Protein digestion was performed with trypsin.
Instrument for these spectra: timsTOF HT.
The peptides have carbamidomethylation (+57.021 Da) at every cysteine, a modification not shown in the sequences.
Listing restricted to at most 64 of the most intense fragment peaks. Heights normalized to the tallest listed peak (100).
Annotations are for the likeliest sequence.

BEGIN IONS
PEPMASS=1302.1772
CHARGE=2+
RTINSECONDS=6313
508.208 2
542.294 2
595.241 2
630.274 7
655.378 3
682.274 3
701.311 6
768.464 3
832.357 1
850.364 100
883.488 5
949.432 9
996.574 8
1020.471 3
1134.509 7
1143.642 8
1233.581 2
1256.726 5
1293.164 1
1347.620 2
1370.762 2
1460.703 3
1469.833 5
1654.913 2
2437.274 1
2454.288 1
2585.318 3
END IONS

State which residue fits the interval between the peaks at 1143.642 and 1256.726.
Taking the difference yields 113.084, in agreement with leucine or isoleucine (L/I), residue mass 113.084.

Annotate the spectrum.
m/z 508.208: y(5)
m/z 595.241: y(6)
m/z 682.274: y(7)
m/z 850.364: y(9)
m/z 949.432: y(10)
m/z 1020.471: y(11)
m/z 1134.509: y(12)
m/z 1233.581: y(13)
m/z 1347.620: y(14)
m/z 1460.703: y(15)
m/z 542.294: b(6)
m/z 655.378: b(7)
m/z 768.464: b(8)
m/z 883.488: b(9)
m/z 996.574: b(10)
m/z 1143.642: b(11)
m/z 1256.726: b(12)
m/z 1370.762: b(13)
m/z 1469.833: b(14)
m/z 1654.913: b(16)
m/z 2454.288: b(25)
m/z 832.357: y(9)-H2O
m/z 2437.274: b(25)-NH3
m/z 1293.164: precursor-H2O(2+)

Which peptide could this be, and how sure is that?
1. SAIAQALLDLFLNVNAVPASSTGEAM [high, 99%]

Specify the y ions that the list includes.
y5, y6, y7, y9, y10, y11, y12, y13, y14 and y15.